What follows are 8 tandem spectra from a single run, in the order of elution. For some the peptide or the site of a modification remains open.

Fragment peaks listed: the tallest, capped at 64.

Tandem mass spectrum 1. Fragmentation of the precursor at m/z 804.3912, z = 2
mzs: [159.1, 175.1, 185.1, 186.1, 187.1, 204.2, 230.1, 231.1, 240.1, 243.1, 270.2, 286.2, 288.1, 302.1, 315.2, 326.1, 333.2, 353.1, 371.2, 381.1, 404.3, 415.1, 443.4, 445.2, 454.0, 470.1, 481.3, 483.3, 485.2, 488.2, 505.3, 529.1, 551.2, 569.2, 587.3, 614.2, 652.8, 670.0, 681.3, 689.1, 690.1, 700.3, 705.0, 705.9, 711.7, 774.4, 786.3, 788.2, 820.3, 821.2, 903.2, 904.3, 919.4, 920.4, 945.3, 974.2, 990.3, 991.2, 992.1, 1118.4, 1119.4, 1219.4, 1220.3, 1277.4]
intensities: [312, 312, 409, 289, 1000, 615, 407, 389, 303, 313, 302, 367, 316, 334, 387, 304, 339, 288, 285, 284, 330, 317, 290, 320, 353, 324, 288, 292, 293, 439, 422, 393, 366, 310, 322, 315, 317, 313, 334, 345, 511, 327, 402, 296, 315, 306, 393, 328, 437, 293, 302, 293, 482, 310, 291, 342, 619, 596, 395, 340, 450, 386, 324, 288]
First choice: GETTTKAVDAETAEK(cam)
Estimated probability: 65%
Other contenders: GETTTKAVDAETAE(cam)K 10%
Assignments (first sequence):
y1: 204.2
y2: 333.2
y3: 404.3
y4: 505.3
y6: 705.0
y7: 820.3
y8: 919.4
y9: 990.3
y10: 1118.4
y11: 1219.4
b3: 288.1
b7: 689.1
b8: 788.2
b9: 903.2
b10: 974.2
b4-H2O: 371.2
a2: 159.1
y7 isotope: 821.2
y8 isotope: 920.4
y11 isotope: 1220.3

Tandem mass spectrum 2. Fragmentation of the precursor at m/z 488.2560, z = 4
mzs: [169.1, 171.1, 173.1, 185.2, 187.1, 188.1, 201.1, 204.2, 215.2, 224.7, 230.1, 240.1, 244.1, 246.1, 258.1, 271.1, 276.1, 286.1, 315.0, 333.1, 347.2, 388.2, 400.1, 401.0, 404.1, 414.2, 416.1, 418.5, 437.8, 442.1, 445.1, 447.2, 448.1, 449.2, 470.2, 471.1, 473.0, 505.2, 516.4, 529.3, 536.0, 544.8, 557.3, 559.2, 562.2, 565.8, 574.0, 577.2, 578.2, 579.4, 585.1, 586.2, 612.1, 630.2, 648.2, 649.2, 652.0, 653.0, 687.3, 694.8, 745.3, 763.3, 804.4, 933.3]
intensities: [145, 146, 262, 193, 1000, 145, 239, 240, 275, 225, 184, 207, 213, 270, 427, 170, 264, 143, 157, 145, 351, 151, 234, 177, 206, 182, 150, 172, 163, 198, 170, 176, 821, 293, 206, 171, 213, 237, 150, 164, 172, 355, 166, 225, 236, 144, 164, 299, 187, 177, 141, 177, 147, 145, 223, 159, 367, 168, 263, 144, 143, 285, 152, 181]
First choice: TLKGETTTK(cam)AVDAETAEK
Estimated probability: 25%
Other contenders: TLKGE(cam)TTTKAVDAETAEK 15%; (cam)-TLKGETTTKAVDAETAEK 15%; TLKGETTTKAVD(cam)AETAEK 10%
Assignments (first sequence):
y2: 276.1
y3: 347.2
y4: 448.1
y4²⁺: 224.7
y5: 577.2
y6: 648.2
y7: 763.3
y9: 933.3
b2: 215.2
b4: 400.1
b5: 529.3
b10²⁺: 544.8
b12²⁺: 652.0
b13²⁺: 687.3
y2-H2O: 258.1
y7-H2O: 745.3
a2: 187.1
y5-H2O or b16³⁺: 559.2
b6 or y6-H2O: 630.2
y15²⁺ or a8: 804.4
y4 isotope: 449.2

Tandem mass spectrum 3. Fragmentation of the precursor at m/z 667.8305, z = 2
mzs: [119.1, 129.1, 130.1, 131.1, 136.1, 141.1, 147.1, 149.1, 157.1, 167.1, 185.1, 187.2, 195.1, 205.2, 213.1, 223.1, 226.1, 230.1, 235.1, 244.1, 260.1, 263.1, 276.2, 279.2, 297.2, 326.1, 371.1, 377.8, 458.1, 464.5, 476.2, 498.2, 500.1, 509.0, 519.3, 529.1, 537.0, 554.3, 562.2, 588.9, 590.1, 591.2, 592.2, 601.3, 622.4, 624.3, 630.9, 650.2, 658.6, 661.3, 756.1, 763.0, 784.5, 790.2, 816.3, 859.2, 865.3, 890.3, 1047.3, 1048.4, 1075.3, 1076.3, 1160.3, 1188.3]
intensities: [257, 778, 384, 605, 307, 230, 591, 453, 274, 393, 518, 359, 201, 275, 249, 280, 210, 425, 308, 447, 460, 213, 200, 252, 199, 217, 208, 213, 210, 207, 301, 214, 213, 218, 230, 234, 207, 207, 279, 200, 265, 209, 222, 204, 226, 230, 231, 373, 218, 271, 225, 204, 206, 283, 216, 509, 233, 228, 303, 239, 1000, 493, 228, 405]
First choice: SDQSRLD(cam)SELK
Estimated probability: 65%
Assignments:
y1: 147.1
y2: 260.1
y4: 476.2
y10²⁺: 624.3
b7: 859.2
b9: 1075.3
b10: 1188.3
y1-H2O: 129.1
y3-H2O: 371.1
y4-H2O: 458.1
prec-H2O²⁺: 658.6
b9 isotope: 1076.3

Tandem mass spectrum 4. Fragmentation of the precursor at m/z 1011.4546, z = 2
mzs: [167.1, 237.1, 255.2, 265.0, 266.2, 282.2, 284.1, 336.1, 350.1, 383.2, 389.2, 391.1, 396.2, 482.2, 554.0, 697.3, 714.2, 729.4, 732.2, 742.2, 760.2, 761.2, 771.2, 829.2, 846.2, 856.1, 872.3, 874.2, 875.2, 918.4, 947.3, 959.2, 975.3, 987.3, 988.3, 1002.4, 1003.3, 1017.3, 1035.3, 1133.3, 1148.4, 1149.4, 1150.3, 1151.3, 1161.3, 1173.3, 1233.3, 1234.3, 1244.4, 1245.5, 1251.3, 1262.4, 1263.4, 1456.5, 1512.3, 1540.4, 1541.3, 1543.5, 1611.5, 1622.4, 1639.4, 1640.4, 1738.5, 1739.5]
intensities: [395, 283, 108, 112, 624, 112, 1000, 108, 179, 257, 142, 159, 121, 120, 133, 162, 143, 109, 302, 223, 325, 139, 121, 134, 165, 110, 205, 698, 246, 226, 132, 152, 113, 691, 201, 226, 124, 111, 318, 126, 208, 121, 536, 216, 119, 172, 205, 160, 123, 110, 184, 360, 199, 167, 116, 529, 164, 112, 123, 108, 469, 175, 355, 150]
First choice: ADYESH(cam)NLYTC(cam)EVVHK
Estimated probability: 70%
Assignments:
y2: 284.1
y3: 383.2
y4: 482.2
y6: 771.2
y7: 872.3
y8: 1035.3
y9: 1148.4
y10: 1262.4
y11: 1456.5
y12: 1543.5
y14²⁺: 918.4
b3: 350.1
b6: 760.2
b7: 874.2
b8: 987.3
b9: 1150.3
b10: 1251.3
b12: 1540.4
b13: 1639.4
b14: 1738.5
y8-H2O: 1017.3
y10-H2O: 1244.4
b6-H2O: 742.2
b7-H2O: 856.1
b9-NH3: 1133.3
b10-H2O: 1233.3
b13-NH3: 1622.4
a6: 732.2
a7: 846.2
a8: 959.2
a13: 1611.5
prec-H2O²⁺: 1002.4
b6 isotope: 761.2
b7 isotope: 875.2
b8 isotope: 988.3
y9 isotope: 1149.4
b9 isotope: 1151.3
y10-H2O isotope: 1245.5
y10 isotope: 1263.4
b12 isotope: 1541.3
b13 isotope: 1640.4
b14 isotope: 1739.5

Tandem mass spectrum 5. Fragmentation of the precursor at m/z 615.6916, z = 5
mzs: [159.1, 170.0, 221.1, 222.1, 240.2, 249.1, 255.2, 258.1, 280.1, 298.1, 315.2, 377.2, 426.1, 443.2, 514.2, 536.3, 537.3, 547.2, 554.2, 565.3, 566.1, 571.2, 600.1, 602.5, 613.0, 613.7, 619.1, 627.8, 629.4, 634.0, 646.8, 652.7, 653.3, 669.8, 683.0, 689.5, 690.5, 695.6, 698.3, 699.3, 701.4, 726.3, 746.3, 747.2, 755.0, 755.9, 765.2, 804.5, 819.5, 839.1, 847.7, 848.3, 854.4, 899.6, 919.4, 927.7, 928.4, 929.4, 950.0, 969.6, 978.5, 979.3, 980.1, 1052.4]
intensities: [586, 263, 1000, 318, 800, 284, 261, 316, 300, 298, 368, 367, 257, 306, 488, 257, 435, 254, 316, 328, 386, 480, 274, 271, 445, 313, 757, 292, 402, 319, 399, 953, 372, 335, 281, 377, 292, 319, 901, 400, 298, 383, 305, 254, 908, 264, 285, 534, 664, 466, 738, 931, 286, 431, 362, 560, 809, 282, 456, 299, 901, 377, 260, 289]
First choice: EKWQQGNTFTC(cam)SVLHEGLH(cam)NHHTEK
Estimated probability: 40%
Other contenders: EKWQQGNTFTC(cam)SVLHE(cam)GLHNHHTEK 5%; EKWQQGNTFTC(cam)SVLH(cam)EGLHNHHTEK 5%; EKWQQGNTFTC(cam)SVLHEGLHNH(cam)HTEK 5%
Assignments (first sequence):
y3: 377.2
y4: 514.2
y6: 765.2
y12²⁺: 755.0
y13²⁺: 804.5
y14²⁺: 848.3
y15²⁺: 928.4
y15³⁺: 619.1
y16²⁺: 978.5
y17²⁺: 1052.4
b2: 258.1
y16-H2O²⁺: 969.6
b3-H2O: 426.1
b7-NH3 or b21³⁺: 854.4
imm(W): 159.1

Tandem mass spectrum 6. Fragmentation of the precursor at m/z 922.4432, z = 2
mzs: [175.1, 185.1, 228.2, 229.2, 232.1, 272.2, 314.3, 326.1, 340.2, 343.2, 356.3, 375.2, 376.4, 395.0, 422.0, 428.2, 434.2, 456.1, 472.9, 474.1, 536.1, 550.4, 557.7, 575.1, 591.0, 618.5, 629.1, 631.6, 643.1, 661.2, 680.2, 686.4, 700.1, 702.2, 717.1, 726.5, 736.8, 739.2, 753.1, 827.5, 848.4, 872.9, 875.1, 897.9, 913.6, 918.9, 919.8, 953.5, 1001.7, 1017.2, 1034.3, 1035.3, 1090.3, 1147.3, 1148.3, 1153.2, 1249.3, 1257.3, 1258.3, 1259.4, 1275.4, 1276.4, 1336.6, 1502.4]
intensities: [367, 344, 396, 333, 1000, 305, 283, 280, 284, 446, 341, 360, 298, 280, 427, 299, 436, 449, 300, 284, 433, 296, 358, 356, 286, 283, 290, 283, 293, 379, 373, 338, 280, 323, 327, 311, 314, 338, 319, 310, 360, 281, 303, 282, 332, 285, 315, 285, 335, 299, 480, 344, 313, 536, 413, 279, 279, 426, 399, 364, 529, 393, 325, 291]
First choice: LNNNIQLDEEQVSN(deam)GR
Estimated probability: 98%
PTMs: deamidation on N14 | Formula: C74H122N24O31 | Protein match: guanylate cyclase (PBANKA_0910300, A0A509ALT1)
Assignments:
y1: 175.1
y2: 232.1
y4: 434.2
y6: 661.2
y9: 1034.3
y10: 1147.3
y11: 1275.4
y13: 1502.4
b2: 228.2
b4: 456.1
y6-H2O: 643.1
y9-NH3: 1017.2
b6-NH3: 680.2
a3: 314.3
a4: 428.2
prec-H2O²⁺: 913.6
y9 isotope: 1035.3
y10 isotope: 1148.3
y11 isotope: 1276.4

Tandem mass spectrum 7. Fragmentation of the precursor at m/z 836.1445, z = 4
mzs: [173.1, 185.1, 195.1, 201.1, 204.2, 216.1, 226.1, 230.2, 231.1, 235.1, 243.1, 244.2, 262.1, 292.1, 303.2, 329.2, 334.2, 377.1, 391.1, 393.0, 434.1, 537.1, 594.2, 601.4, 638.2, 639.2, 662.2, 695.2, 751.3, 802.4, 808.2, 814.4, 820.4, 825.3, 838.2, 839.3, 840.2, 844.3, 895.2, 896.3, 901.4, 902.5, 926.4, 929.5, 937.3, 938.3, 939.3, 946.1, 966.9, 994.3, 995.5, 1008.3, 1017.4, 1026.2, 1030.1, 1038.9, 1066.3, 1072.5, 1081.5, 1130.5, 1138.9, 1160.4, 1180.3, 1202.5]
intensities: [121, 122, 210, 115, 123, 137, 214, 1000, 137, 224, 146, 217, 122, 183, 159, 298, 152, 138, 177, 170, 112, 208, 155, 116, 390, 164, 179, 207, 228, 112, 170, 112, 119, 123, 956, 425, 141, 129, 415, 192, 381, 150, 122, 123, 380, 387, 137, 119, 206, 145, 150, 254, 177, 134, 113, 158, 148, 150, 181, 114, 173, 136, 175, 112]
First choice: TQVPHVYTM(ox)SPTKEE(cam)MTQNEVSITC(cam)MVK
Estimated probability: 35%
Other contenders: TQVPHVYTM(ox)SPTKE(cam)EMTQNEVSITC(cam)MVK 20%; TQVPHVYTM(ox)SPTK(cam)EEMTQNEVSITC(cam)MVK 15%
Assignments (first sequence):
y3: 377.1
y4: 537.1
y5: 638.2
y6: 751.3
y7: 838.2
y8: 937.3
y9: 1066.3
y10: 1180.3
b2: 230.2
b3: 329.2
b6: 662.2
b7: 825.3
b8: 926.4
b10: 1160.4
b15²⁺: 901.4
b16²⁺: 966.9
b17²⁺: 1017.4
b18²⁺: 1081.5
b19²⁺: 1138.9
b17-H2O²⁺: 1008.3
b18-H2O²⁺: 1072.5
y5 isotope: 639.2
y7 isotope: 839.3

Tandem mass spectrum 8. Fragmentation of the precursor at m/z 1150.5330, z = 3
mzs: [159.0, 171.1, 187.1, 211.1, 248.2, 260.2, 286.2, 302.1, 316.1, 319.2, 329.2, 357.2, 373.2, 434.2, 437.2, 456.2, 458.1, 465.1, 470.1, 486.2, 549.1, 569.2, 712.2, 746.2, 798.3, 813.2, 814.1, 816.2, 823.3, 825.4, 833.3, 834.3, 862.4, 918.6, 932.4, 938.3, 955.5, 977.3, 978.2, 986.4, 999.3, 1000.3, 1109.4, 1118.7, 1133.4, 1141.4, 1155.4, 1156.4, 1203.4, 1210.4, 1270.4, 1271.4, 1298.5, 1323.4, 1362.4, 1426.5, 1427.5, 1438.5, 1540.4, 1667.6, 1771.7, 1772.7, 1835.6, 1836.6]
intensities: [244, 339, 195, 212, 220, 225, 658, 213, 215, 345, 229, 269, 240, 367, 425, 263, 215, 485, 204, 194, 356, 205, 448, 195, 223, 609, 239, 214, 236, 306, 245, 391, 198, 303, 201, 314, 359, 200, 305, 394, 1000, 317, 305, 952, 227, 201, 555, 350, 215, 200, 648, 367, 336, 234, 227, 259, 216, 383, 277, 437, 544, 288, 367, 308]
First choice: AVDAETAEKAFKQYAND(cam)NGVDGVWTYDDATK
Estimated probability: 35%
Other contenders: AVDAETAEKAFK(cam)QYANDNGVDGVWTYDDATK 35%
Assignments (first sequence):
y2: 248.2
y3: 319.2
y4: 434.2
y5: 549.1
y6: 712.2
y7: 813.2
y8: 999.3
y10: 1155.4
y11: 1270.4
y13: 1426.5
b2: 171.1
b3: 286.2
b4: 357.2
b5: 486.2
b10: 986.4
b11: 1133.4
b17²⁺: 955.5
y3-NH3: 302.1
a4: 329.2
b9²⁺ or a5: 458.1
y21-H2O³⁺ or y21-NH3³⁺: 816.2
imm(W): 159.0
y7 isotope: 814.1
y8 isotope: 1000.3
y10 isotope: 1156.4
y11 isotope: 1271.4
y13 isotope: 1427.5

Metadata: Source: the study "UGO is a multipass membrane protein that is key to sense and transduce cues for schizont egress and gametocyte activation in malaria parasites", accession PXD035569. The sample was taken from Plasmodium berghei ANKA. Conditions of this sample: strain: ANKA; material: purified gametocytes; extract: co-immunoprecipitation, on-bead trypsin digest. The proteins were cleaved with trypsin. The data come from Orbitrap Fusion Lumos. Fragment m/z values are accurate only to about 0.5.